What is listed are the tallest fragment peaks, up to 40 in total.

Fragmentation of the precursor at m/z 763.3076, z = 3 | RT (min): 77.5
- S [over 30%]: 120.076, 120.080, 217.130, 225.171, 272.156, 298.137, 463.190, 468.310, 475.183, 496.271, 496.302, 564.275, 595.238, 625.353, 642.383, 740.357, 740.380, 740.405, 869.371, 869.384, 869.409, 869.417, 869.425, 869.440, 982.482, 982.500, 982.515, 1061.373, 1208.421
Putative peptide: RLPEEDELFS[Phospho]DS[Phospho]DDDAFK
Estimated probability: 0.60
Also possible: another sequence or form (0.40)
Precursor neutral mass: 2286.901 Da
Fragment assignments: y5++ = 298.137 | b6 = 740.357 | b7 +E = 869.409 | b8 +L = 982.482 | y10-H3PO4 = 1208.421 | immonium F = 120.080

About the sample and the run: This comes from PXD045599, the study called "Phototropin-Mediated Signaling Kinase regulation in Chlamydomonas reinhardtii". The material is from Chlamydomonas reinhardtii. Proteolysis was carried out with trypsin. Instrument of acquisition: TripleTOF 5600.